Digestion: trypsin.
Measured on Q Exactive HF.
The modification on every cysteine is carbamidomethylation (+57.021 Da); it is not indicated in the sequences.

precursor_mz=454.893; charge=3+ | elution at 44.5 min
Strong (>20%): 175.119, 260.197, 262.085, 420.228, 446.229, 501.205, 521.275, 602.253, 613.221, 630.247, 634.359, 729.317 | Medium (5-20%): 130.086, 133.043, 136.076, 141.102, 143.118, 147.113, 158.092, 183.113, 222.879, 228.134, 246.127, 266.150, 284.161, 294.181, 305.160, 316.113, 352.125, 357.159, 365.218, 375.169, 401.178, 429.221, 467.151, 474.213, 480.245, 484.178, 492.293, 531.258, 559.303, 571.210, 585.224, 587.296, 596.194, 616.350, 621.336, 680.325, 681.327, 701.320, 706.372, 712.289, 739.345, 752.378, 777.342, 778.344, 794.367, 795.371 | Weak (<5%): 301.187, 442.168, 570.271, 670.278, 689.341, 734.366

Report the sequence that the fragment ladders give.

Precursor m/z 454.893, charge 3+, neutral mass 1361.657 Da.

y ions read from the C-terminal end; the starting point is water plus a proton (19.018):
y1 147.113: +128.095 = K
y2 260.197: +113.084 = L/I
y3 420.228: +160.031 = C(+57.02)
y4 521.275: +101.047 = T
y5 634.359: +113.084 = L/I
Going from the last y ion to the whole peptide (MH+): 728.31 = an open gap

b series, N-terminal residue first, counted from a proton (1.007):
b? 501.205: +500.198 = an open gap
b? 630.247: +129.042 = E
b? 729.317: +99.070 = V

Combined: [gap 500.198]EVLTCLK. These steps give only the mass of each gap. Any L could be I.

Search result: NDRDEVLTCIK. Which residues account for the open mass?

NDRD accounts for the 500.198 gap (calc. 500.198).
Calculated mass 1361.661 Da; observed 1361.657 Da.

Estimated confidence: 99%
Ion assignments: [(630.247, "b5"), (521.275, "y4"), (634.359, "y5"), (602.253, "a5"), (729.317, "b6"), (420.228, "y3"), (262.085, "internal TC"), (613.221, "b5-NH3"), (501.205, "b4"), (260.197, "y2"), (357.159, "internal LTC-H2O"), (147.113, "y1"), (375.169, "internal LTC"), (616.350, "y5-H2O"), (130.086, "y1-NH3"), (701.320, "a6"), (133.043, "Imm-C(cam)"), (484.178, "b4-NH3"), (480.245, "y8-H2O(2+)"), (712.289, "b6-NH3"), (401.178, "internal RDE")]